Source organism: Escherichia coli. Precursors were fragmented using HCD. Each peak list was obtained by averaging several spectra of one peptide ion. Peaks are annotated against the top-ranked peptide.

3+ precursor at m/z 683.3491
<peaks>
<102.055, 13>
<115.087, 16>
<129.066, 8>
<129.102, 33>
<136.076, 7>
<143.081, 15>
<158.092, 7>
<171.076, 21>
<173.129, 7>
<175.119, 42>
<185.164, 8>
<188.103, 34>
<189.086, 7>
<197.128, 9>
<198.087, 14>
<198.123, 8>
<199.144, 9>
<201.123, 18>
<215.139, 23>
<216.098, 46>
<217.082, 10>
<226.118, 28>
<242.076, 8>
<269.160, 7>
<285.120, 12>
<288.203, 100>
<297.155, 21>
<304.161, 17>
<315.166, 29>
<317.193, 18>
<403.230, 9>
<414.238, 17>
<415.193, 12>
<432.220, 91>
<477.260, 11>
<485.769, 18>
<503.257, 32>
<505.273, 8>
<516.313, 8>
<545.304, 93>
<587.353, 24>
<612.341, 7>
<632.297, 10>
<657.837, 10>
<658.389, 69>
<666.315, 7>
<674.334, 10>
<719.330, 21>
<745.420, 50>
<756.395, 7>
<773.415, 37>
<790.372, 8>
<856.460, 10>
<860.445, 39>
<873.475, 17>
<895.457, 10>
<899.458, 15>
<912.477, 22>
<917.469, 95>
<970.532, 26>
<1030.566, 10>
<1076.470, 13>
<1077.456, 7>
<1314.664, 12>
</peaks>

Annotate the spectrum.
175.119 = y1, 304.161 = y2, 432.220 = y3, 545.304 = y4, 658.389 = y5, 773.415 = y6, 860.445 = y7, 917.469 = y8, 216.098 = b2, 315.166 = b3, 414.238 = b4, 158.092 = y1-NH3, 415.193 = y3-NH3, 756.395 = y6-NH3, 899.458 = y8-H2O, 198.087 = b2-H2O, 297.155 = b3-H2O, 188.103 = a2, 173.129 = int(TV-CO), 199.144 = int(VV), 201.123 = int(TV), 503.257 = int(VIM(ox)T(ac)), 102.055 = Imm-E

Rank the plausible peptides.
NTVVIM(ox)T(ac)SNLGSDLIQER (high, 99%)

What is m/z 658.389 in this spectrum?
m/z 658.389 is assigned as y5, that is, the last 5 residues (LIQER), charge 1+.

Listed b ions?
b2, b3 and b4.

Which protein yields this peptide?
Chaperone protein ClpB (clpB, P63284), residues 711 to 728.

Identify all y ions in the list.
y1, y2, y3, y4, y5, y6, y7 and y8.